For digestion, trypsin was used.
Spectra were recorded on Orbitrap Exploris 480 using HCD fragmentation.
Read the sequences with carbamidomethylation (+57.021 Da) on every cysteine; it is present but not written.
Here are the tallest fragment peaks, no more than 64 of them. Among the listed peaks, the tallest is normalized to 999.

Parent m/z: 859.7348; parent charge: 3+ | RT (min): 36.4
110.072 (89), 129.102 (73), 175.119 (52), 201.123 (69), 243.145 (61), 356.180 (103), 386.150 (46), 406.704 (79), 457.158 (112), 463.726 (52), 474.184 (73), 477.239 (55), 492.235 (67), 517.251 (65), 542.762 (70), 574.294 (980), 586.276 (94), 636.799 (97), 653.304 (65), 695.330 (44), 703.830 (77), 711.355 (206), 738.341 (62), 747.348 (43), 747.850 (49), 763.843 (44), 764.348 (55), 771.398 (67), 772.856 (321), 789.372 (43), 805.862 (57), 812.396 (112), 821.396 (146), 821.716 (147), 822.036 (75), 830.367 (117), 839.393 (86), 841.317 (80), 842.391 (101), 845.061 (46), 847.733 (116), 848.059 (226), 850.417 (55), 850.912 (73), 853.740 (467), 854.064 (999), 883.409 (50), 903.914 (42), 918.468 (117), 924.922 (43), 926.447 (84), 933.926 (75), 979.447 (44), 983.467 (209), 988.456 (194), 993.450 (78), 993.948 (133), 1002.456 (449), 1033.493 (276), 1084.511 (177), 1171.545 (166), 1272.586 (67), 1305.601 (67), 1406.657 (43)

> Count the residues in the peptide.
Number of residues: 23.

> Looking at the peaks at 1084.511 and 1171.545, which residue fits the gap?
Gap of 87.034 observed, consistent with residue mass 87.032 for serine (S).

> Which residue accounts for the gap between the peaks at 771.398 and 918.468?
For a gap of 147.070, the match is phenylalanine (F), with residue mass 147.068.

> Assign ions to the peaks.
175.119 → y1
477.239 → y4
574.294 → y5
711.355 → y6
356.180 → y6++
812.396 → y7
406.704 → y7++
926.447 → y8
463.726 → y8++
983.467 → y9
492.235 → y9++
1084.511 → y10
542.762 → y10++
1171.545 → y11
586.276 → y11++
1272.586 → y12
636.799 → y12++
772.856 → y15++
830.367 → y16++
821.396 → y22+++
771.398 → b6
918.468 → b7
1033.493 → b8
517.251 → b8++
1305.601 → b11
653.304 → b11++
1406.657 → b12
703.830 → b12++
747.348 → b13++
883.409 → b16++
933.926 → b17++
1002.456 → b18++
763.843 → y15-H2O++
764.348 → y15-NH3++
738.341 → b13-H2O++
924.922 → b17-H2O++
993.450 → b18-H2O++
993.948 → b18-NH3++
201.123 → a2
853.740 → precursor-H2O+++
854.064 → precursor-NH3+++
110.072 → immonium H
747.850 → b13++ M+1

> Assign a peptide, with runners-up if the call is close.
DIKREEFN[Deamidated]GSQTSTGNTHPSNTR
Estimated probability: 99%